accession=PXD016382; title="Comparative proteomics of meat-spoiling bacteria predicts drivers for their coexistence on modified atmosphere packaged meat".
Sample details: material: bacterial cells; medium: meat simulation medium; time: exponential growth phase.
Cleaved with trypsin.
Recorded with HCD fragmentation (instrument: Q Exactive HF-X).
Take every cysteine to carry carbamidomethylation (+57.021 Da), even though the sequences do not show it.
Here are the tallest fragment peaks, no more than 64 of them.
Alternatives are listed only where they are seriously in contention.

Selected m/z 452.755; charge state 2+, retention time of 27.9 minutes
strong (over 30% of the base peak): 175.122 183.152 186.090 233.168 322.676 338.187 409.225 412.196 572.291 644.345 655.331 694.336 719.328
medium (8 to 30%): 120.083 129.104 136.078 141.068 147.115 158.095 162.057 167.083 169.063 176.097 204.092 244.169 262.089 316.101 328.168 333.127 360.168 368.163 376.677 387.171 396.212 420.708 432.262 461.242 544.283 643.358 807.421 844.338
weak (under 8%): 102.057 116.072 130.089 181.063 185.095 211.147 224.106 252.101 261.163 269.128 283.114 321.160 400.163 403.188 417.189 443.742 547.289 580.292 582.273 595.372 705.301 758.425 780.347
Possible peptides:
* LFPDKER (0.98)
Mods: none; Backbone bonds with an ion: 5 of 6; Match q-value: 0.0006; Protein match: Demethylmenaquinone methyltransferase (menG, A0A1D2JWW0); Observed mass: 903.495 Da; Residues whose order the peaks leave open: K5-E6
Peak identities: y5 (644.35) | y5^2 (322.68) | y1 (175.12) | a2 (233.17) | Imm-F (120.08) | y3 (432.26) | y1-NH3 (158.10) | y6^2 (396.21) | y4 (547.29) | b2 (261.16) | Imm-E (102.06)
Probably co-isolated: ANM[+15.9949]YAYR (2+), giving b2 (186.09) | b3 (333.13) | y2 (338.19) | y3 (409.23) | y4 (572.29) | y5 (719.33)